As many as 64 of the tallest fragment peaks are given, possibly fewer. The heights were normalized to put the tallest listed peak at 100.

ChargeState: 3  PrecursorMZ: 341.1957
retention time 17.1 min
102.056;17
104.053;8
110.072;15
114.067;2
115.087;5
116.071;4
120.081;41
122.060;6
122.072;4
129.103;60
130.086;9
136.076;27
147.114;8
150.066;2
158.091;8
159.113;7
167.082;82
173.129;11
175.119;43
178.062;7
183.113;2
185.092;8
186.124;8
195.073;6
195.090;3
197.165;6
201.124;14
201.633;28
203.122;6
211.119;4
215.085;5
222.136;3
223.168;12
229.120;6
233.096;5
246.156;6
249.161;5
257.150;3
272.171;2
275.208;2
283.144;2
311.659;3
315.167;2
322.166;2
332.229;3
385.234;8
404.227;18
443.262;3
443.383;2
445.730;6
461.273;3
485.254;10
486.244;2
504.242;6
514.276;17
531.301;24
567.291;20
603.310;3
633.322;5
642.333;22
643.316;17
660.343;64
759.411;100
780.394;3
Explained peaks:
147.114  y1
275.208  y2
332.229  y3
461.273  y4
633.322  y6
780.394  y7
129.103  y1-H2O
130.086  y1-NH3
443.262  y4-H2O
222.136  y4-H2O(2+)
186.124  b3-H2O(2+)
102.056  Imm-E
120.081  Imm-F
Top candidate: KIFGDEGKK
Assignment confidence: probable
Runners-up: nothing close
Molecular formula: C46H76N12O14
Theoretical neutral mass: 1020.5604 Da
Precursor error: +4.8 ppm
Intensity explained: 19%
Bonds covered: 6 of 8
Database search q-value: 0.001
Residues the ladder does not order: K1-I2, G4-D5

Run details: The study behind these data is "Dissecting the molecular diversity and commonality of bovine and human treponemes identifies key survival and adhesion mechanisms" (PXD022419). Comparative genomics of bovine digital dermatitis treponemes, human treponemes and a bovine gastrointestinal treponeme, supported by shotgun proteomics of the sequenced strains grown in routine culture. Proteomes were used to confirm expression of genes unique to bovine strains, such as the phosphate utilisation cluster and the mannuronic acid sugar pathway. Sample conditions: material: cell pellet. Digestion: trypsin. Instrument of acquisition: Q Exactive.